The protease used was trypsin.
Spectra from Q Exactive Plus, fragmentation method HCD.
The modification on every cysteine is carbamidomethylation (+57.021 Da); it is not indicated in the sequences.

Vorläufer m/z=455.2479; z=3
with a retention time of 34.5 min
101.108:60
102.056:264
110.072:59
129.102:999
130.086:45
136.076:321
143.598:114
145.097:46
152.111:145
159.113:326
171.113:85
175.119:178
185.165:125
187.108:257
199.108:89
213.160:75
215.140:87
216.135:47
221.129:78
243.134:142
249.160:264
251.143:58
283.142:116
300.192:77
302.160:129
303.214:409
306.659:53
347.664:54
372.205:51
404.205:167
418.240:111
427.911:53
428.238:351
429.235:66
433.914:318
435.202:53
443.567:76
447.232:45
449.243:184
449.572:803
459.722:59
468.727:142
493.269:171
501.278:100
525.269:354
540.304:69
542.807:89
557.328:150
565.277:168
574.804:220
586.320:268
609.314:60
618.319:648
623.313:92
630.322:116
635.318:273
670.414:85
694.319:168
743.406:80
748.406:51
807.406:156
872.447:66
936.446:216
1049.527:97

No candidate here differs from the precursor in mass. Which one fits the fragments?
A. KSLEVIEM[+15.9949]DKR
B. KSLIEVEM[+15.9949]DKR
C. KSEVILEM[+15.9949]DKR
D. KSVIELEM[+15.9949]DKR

D, KSVIELEM[+15.9949]DKR. Tally of matched b and y ions: 15 for A, 12 for B, 15 for C and 19 for D.

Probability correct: 99%
What each peak is:
449.572 precursor-NH3^3
618.319 y_10^2
303.214 y_2
525.269 y_8^2
159.113 internal SV-CO
433.914 precursor-CH4SO^3
586.320 y_10-CH4SO^2
102.056 immonium E
187.108 internal SV
574.804 y_9^2
936.446 y_7
449.243 precursor-H2O^3
175.119 y_1
493.269 y_8-CH4SO^2
694.319 y_5
565.277 y_4
404.205 y_6^2
807.406 y_6
557.328 b_5
152.111 y_2^2
243.134 internal IE
468.727 y_7^2
185.165 internal VI-CO
630.322 y_5-CH4SO
283.142 y_4^2
143.598 y_2-NH3^2
418.240 y_3
501.278 y_4-CH4SO
1049.527 y_8
199.108 b_2-NH3
542.807 y_9-CH4SO^2
215.140 internal IE-CO
670.414 b_6
743.406 y_6-CH4SO
300.192 internal SVI
213.160 internal VI
540.304 b_5-NH3
429.235 internal SVIE
872.447 y_7-CH4SO
101.108 a_1
609.314 y_10-H2O^2
459.722 y_7-H2O^2
251.143 y_4-CH4SO^2
347.664 y_5^2
372.205 y_6-CH4SO^2
216.135 b_2